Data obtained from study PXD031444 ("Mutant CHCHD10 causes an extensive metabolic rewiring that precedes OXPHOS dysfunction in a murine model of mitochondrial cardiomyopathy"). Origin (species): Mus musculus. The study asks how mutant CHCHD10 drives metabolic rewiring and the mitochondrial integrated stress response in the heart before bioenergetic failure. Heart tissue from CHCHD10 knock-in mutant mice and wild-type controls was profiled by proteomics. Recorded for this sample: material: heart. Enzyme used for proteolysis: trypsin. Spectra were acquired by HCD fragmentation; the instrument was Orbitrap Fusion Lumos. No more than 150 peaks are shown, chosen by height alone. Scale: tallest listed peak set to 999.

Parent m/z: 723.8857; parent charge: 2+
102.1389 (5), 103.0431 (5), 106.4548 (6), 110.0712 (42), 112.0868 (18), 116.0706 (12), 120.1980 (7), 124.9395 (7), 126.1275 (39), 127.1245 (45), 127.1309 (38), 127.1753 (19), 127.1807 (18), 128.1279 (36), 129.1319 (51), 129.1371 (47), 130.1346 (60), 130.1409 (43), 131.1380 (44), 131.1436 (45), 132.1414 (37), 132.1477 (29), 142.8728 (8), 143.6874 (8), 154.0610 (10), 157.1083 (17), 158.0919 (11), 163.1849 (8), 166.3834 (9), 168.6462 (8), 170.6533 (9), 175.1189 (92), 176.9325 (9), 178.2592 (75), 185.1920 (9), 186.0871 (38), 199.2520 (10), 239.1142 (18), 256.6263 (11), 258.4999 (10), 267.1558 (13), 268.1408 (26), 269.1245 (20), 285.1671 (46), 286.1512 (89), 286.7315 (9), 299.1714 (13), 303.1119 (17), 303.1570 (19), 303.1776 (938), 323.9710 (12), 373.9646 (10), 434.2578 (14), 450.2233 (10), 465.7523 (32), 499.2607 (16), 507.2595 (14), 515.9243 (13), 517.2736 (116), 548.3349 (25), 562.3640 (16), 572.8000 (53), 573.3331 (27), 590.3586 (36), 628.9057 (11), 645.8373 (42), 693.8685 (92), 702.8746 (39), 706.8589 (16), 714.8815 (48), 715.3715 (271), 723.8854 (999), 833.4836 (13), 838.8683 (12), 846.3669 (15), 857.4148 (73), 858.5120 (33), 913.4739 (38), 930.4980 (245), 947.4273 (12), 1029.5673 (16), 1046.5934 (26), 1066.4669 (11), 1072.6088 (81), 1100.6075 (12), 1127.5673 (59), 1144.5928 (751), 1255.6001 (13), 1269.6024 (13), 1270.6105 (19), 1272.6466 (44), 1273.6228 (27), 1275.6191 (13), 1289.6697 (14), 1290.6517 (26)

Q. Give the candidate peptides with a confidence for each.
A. (tmtpro)-ERPQDVDQR 98%

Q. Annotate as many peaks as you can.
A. 112.09 immonium R-NH3, 126.13 reporter ion, 127.12 reporter ion, 127.13 reporter ion, 128.13 reporter ion, 129.13 reporter ion, 129.14 reporter ion, 130.13 reporter ion, 130.14 reporter ion, 131.14 reporter ion, 131.14 reporter ion, 132.14 reporter ion, 132.15 reporter ion, 157.11 y1-H2O, 158.09 y1-NH3, 175.12 y1, 285.17 y2-H2O, 286.15 y2-NH3, 303.18 y2, 434.26 b1, 465.75 b5(2+), 499.26 y4-H2O, 507.26 y8(2+), 517.27 y4, 562.36 a2, 572.80 b7(2+), 573.33 b2-NH3, 590.36 b2, 714.88 p-H2O(2+), 715.37 p-NH3(2+), 723.89 p(2+), 857.41 y7, 913.47 b5-NH3, 930.50 b5, 1029.57 b6, 1127.57 b7-NH3, 1144.59 b7, 1272.65 b8

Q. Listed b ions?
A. b1, b2, b5, b6, b7 and b8.

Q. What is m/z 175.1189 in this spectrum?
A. m/z 175.1189 is y1: the last residue (R), charge 1+.

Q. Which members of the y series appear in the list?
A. y1, y2, y4, y7 and y8.

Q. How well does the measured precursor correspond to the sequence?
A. Using the theoretical m/z of 723.8846, one obtains an error of +1.5 ppm.